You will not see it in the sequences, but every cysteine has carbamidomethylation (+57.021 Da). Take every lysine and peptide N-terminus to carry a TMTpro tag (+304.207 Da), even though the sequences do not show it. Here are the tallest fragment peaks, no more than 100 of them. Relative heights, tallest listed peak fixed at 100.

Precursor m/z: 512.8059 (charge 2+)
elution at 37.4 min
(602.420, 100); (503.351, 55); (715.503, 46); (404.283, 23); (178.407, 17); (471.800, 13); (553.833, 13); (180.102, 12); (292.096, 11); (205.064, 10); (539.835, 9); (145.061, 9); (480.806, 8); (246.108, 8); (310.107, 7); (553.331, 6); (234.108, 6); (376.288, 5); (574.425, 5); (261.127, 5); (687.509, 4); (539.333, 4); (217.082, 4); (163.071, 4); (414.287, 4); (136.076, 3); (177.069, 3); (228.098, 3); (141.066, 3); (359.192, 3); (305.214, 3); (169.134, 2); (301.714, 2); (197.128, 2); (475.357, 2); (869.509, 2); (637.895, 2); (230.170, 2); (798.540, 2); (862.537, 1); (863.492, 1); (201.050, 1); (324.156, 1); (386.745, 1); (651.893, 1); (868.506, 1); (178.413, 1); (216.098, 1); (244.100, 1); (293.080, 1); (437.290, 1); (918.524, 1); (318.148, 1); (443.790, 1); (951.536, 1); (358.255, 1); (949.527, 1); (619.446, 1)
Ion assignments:
| m/z | ion |
|---|---|
| 163.07 | y2 +GS |
| 310.11 | y3 +M[Oxidation] |
| 404.28 | b1 +V |
| 503.35 | b2 +V |
| 602.42 | b3 +V |
| 715.50 | b4 +L |
| 862.54 | b5 +M[Oxidation] |
| 145.06 | y2-H2O |
| 246.11 | y3-CH4SO |
| 292.10 | y3-H2O |
| 359.19 | y4-CH4SO |
| 798.54 | b5-CH4SO |
| 376.29 | a1 |
| 475.36 | a2 |
| 574.43 | a3 |
| 687.51 | a4 |
| 480.81 | precursor-CH4SO++ |
| 177.07 | int(M[Oxidation]G-CO) |
| 205.06 | int(M[Oxidation]G) |
| 261.13 | int(LM[Oxidation]) |
| 318.15 | int(LM[Oxidation]G) |
| 305.21 | intact tag |
Proposed sequence: VVVLM[Oxidation]GS
Chance of being right: 98%
Not ruled out: none close
Chemical formula: C39[13C]7H82N8[15N]2O13S
Theoretical neutral mass: 1023.5959 Da
Mass error: +1.3 ppm
Neutral mass: 1023.597 Da
Cleavage: one end was not made by the enzyme
Order not shown by the fragments: G6-S7

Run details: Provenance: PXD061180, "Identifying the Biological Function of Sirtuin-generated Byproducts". The sample under study is from Homo sapiens. Experimental condition: strain: HCT116; material: cell lysate; extract: soluble fraction after 48-58 °C heat gradient; multiplexed treatments: water control, O-acetyl-ADP-ribose, ADP-ribose, nicotinamide, NAD, AMP (1 mM each). Enzymatic digestion was performed using trypsin. The measurements used Orbitrap Fusion Lumos as the mass spectrometer and HCD for fragmentation.